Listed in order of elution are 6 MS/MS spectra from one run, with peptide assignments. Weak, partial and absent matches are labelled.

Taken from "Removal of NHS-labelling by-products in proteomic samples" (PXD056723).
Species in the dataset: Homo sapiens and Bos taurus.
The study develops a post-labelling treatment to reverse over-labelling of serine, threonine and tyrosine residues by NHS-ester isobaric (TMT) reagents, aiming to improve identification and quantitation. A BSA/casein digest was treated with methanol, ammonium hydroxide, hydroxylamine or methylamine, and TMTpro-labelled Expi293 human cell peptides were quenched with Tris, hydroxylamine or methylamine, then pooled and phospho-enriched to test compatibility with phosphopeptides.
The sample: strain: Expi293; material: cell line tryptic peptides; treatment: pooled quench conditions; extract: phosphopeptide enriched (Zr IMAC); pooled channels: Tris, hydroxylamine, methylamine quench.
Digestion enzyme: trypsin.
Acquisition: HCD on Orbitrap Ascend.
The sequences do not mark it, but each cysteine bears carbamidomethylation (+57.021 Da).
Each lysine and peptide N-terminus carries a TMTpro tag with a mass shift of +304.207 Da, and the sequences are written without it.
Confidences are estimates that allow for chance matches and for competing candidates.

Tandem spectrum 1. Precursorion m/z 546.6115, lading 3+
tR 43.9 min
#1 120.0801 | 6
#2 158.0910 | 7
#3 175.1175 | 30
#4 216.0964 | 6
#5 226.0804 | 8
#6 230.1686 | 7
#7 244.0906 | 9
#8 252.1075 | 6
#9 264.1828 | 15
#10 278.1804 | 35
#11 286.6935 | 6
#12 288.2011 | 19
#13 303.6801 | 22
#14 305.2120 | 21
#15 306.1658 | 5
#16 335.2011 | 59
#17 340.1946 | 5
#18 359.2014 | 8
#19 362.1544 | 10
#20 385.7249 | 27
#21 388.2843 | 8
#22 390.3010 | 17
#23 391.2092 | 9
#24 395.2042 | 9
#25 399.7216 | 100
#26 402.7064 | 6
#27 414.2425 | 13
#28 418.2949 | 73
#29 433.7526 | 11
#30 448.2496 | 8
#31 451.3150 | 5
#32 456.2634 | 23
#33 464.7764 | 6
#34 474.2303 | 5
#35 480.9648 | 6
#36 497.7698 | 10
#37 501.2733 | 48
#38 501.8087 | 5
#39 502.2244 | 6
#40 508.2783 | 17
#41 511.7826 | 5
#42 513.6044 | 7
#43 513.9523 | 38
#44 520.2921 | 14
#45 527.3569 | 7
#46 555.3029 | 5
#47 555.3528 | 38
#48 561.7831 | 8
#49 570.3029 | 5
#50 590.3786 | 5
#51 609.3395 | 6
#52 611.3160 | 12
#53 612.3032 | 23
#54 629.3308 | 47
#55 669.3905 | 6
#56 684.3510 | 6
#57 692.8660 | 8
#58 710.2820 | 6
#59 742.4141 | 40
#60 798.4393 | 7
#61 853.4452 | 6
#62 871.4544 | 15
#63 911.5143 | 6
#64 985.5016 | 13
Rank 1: LHNELQSGS[+79.9663]LR, 95%
Assigned peaks: 158.0910 -> y1-NH3, 175.1175 -> y1, 216.0964 -> internal QS, 226.0804 -> internal NE-H2O, 244.0906 -> internal NE, 252.1075 -> internal HN, 278.1804 -> b2²⁺, 288.2011 -> y2, 305.2120 -> intact tag, 335.2011 -> b3²⁺, 390.3010 -> a1, 391.2092 -> b4-NH3²⁺, 399.7216 -> b4²⁺, 414.2425 -> y4-H3PO4, 418.2949 -> b1, 456.2634 -> b5²⁺, 501.2733 -> y5-H3PO4, 511.7826 -> b6-NH3²⁺, 513.9523 -> p-H3PO4³⁺, 520.2921 -> b6²⁺, 527.3569 -> a2, 555.3528 -> b2, 561.7831 -> y10-H3PO4²⁺, 629.3308 -> y6-H3PO4, 669.3905 -> b3, 710.2820 -> y6-NH3, 742.4141 -> y7-H3PO4, 798.4393 -> b4, 871.4544 -> y8-H3PO4, 911.5143 -> b5, 985.5016 -> y9-H3PO4

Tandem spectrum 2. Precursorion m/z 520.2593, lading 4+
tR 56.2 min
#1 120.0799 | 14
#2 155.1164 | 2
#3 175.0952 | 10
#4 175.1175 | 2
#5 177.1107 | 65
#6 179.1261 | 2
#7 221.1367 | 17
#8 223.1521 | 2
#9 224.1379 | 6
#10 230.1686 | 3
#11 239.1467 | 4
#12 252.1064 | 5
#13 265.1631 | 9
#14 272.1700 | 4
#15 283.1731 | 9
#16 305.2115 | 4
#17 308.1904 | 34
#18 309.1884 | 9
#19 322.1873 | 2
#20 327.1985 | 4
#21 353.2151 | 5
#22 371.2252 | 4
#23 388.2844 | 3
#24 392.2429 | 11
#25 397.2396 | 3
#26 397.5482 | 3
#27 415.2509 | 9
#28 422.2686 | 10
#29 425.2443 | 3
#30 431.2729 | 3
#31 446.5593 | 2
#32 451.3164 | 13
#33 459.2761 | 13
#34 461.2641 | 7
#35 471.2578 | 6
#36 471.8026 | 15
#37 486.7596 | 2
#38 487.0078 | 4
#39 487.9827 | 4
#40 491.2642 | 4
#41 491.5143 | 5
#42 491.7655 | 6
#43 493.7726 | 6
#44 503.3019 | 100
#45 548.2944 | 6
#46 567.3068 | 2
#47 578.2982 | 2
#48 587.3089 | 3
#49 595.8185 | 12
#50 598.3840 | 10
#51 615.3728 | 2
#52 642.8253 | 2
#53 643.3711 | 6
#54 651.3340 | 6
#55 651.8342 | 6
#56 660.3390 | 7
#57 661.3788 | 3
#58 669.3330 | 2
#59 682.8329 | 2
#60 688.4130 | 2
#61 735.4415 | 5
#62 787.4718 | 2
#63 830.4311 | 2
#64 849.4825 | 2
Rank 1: SS[+79.9663]SLEGFHNHFK, 75%; or SSS[+79.9663]LEGFHNHFK, 25%
The site of the modification is ambiguous.
Assigned peaks (best match): 120.0799 -> imm F, 305.2115 -> intact tag, 392.2429 -> b1, 397.5482 -> y7³⁺, 425.2443 -> y4²⁺, 451.3164 -> y1, 461.2641 -> b2-H3PO4, 493.7726 -> y5²⁺, 548.2944 -> b3-H3PO4, 567.3068 -> y6²⁺, 587.3089 -> y7-NH3²⁺, 595.8185 -> y7²⁺, 598.3840 -> y2, 651.3340 -> y8-H2O²⁺, 651.8342 -> y8-H2O²⁺ iso1, 660.3390 -> y8²⁺, 661.3788 -> b4-H3PO4, 735.4415 -> y3, 849.4825 -> y4

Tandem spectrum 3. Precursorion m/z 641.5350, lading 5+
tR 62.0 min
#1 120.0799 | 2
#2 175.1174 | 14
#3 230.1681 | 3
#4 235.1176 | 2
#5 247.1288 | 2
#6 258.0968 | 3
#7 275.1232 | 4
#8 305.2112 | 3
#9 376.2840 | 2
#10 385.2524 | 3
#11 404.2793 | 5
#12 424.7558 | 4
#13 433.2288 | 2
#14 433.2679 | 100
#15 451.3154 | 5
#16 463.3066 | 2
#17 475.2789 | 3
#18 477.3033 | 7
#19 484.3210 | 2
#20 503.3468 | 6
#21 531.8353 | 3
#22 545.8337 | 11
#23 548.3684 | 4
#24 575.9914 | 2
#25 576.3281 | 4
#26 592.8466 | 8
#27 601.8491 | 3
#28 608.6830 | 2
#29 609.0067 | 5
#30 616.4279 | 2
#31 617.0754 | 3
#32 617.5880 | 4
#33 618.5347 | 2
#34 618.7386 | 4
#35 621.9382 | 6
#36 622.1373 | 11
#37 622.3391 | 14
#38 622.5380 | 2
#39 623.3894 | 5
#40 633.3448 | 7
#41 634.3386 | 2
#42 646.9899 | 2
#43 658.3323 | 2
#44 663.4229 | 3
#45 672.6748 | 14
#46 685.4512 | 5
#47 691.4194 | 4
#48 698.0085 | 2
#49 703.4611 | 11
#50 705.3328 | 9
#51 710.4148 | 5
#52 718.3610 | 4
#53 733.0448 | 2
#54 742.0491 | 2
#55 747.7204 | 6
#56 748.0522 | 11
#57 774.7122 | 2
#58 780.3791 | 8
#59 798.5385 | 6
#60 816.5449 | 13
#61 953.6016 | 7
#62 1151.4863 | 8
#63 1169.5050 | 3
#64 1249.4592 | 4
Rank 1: VVLSLHHPPDRTS[+79.9663]DSTPDPQRVPLR, 65%; or VVLSLHHPPDRT[+79.9663]SDSTPDPQRVPLR, 25%
The site of the modification is ambiguous.
Assigned peaks (best match): 175.1174 -> y1, 235.1176 -> internal HP, 247.1288 -> internal HH-CO, 275.1232 -> internal HH, 305.2112 -> intact tag, 376.2840 -> a1, 385.2524 -> y3, 404.2793 -> b1, 424.7558 -> y7-NH3²⁺, 433.2679 -> y7²⁺, 477.3033 -> b6²⁺, 484.3210 -> y4, 503.3468 -> b2, 545.8337 -> b7²⁺, 616.4279 -> b3, 621.9382 -> p-H3PO4⁵⁺, 622.1373 -> p-H3PO4⁵⁺ iso1, 622.3391 -> p-H3PO4⁵⁺ iso2, 622.5380 -> p-H3PO4⁵⁺ iso3, 623.3894 -> y5-NH3, 633.3448 -> y11²⁺, 646.9899 -> b14³⁺, 685.4512 -> b4-H2O, 691.4194 -> internal PQRVPL, 703.4611 -> b4, 705.3328 -> y18³⁺, 780.3791 -> b18³⁺, 798.5385 -> b5-H2O, 816.5449 -> b5, 953.6016 -> b6

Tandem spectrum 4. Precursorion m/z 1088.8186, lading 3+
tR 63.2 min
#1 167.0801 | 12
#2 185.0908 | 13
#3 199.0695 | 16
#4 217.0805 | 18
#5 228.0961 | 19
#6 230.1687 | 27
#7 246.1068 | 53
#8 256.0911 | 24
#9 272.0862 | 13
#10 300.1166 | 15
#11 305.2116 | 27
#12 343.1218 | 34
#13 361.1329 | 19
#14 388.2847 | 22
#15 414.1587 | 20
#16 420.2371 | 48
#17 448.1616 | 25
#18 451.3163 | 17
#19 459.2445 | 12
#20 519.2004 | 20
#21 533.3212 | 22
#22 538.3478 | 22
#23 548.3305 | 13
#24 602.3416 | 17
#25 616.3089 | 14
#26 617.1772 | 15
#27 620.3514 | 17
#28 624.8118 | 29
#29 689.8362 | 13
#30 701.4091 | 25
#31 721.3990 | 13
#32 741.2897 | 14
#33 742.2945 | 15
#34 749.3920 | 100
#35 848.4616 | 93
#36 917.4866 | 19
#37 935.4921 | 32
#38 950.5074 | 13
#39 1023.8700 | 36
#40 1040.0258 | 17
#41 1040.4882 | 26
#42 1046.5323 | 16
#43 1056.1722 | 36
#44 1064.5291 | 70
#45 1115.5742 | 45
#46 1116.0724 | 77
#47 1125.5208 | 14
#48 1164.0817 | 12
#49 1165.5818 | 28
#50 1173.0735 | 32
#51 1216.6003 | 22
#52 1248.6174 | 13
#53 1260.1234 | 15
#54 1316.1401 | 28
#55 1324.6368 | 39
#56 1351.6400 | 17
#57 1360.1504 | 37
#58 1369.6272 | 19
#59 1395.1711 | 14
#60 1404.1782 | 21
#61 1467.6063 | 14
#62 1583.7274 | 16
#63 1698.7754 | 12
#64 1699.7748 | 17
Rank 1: DLSEVSETTESTDVKDSSEASDS[+79.9663]AS, 75%; or DLSEVSETTESTDVKDSSEASDSAS[+79.9663], 20%
The site of the modification is ambiguous.
Assigned peaks (best match): 199.0695 -> internal SE-H2O, 217.0805 -> internal SE, 246.1068 -> y3-H3PO4, 305.2116 -> intact tag, 361.1329 -> y4-H3PO4, 420.2371 -> b1, 448.1616 -> y5-H3PO4, 519.2004 -> y6-H3PO4, 533.3212 -> b2, 548.3305 -> internal KD, 602.3416 -> b3-H2O, 617.1772 -> y6, 620.3514 -> b3, 721.3990 -> a4, 749.3920 -> b4, 848.4616 -> b5, 917.4866 -> b6-H2O, 935.4921 -> b6, 1046.5323 -> b7-H2O, 1064.5291 -> b7, 1115.5742 -> b15²⁺, 1116.0724 -> b15²⁺ iso1, 1164.0817 -> b16-H2O²⁺, 1165.5818 -> b8, 1216.6003 -> b17²⁺, 1248.6174 -> b9-H2O, 1260.1234 -> b18²⁺, 1324.6368 -> b19²⁺, 1351.6400 -> b20-NH3²⁺, 1360.1504 -> b20²⁺, 1369.6272 -> y11-H3PO4, 1395.1711 -> b21-NH3²⁺, 1467.6063 -> y11, 1583.7274 -> y13-H3PO4, 1698.7754 -> b13, 1699.7748 -> b13 iso1

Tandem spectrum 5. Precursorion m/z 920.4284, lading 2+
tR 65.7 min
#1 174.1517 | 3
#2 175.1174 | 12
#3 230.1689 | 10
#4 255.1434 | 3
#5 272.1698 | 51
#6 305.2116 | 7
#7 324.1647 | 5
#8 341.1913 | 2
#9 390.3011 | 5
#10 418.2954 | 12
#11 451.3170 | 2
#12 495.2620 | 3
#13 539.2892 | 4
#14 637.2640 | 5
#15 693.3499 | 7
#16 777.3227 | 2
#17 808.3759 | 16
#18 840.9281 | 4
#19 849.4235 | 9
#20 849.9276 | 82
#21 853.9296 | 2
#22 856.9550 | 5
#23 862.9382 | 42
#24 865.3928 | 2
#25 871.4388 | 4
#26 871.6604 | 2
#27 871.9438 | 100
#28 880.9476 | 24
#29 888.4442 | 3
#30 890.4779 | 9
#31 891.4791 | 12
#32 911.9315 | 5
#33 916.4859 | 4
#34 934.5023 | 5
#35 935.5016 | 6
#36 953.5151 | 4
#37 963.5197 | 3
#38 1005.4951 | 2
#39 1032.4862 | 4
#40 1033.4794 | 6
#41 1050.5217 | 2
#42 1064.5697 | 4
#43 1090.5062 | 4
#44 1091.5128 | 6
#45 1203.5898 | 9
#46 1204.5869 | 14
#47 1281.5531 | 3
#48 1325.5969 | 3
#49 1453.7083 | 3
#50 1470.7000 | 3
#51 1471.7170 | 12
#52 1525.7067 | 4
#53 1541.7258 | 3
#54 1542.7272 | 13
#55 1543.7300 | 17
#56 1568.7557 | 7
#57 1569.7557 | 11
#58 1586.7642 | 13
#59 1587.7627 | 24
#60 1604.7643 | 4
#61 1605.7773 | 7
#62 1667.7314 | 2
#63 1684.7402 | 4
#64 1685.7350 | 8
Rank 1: LCDDGPQLPTS[+79.9663]PR, 98%
Assigned peaks: 175.1174 -> y1, 255.1434 -> y2-NH3, 272.1698 -> y2, 305.2116 -> intact tag, 341.1913 -> y3-H3PO4, 390.3011 -> a1, 418.2954 -> b1, 539.2892 -> y5-H3PO4, 637.2640 -> y5, 693.3499 -> b3, 808.3759 -> b4, 865.3928 -> b5, 871.4388 -> p-H3PO4²⁺, 934.5023 -> y9-H3PO4, 935.5016 -> y9-H3PO4 iso1, 1032.4862 -> y9, 1090.5062 -> b7, 1203.5898 -> b8, 1470.7000 -> b11-H3PO4

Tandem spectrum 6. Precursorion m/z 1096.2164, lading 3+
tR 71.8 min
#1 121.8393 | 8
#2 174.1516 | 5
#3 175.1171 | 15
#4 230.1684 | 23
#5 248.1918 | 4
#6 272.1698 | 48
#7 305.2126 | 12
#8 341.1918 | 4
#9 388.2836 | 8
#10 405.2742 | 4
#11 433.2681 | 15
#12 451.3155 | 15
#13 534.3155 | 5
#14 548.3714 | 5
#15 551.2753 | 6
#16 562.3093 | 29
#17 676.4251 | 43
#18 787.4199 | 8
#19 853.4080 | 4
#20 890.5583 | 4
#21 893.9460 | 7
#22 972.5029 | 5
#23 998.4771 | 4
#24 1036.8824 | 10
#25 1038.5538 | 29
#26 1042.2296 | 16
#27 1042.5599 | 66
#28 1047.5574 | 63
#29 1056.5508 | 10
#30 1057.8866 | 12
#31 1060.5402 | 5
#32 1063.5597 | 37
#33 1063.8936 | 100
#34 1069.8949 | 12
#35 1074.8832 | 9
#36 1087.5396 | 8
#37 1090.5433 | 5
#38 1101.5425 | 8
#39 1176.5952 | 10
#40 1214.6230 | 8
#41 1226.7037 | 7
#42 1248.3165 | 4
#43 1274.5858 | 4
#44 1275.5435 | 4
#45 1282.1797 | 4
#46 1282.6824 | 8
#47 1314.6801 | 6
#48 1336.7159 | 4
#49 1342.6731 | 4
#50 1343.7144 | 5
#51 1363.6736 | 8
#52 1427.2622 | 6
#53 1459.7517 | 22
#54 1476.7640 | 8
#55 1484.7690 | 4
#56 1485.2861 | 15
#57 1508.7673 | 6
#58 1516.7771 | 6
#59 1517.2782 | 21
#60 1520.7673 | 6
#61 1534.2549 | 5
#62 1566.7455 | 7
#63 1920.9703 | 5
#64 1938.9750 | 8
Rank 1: QEPQGQEIQSENLIM[+15.9949]EKQLS[+79.9663]PR, 50%; or QEPQGQEIQSENIIM[+15.9949]EKQLS[+79.9663]PR, 50%
The I/L forms fit the peaks equally well.
Assigned peaks (best match): 175.1171 -> y1, 272.1698 -> y2, 305.2126 -> intact tag, 341.1918 -> y3-H3PO4, 405.2742 -> a1, 433.2681 -> b1, 534.3155 -> a2, 562.3093 -> b2, 787.4199 -> b4, 972.5029 -> b6, 1063.5597 -> p-H3PO4³⁺, 1063.8936 -> p-H3PO4³⁺ iso1, 1074.8832 -> p-CH4SO³⁺, 1090.5433 -> p-NH3³⁺, 1101.5425 -> b7, 1214.6230 -> b8, 1314.6801 -> a9, 1342.6731 -> b9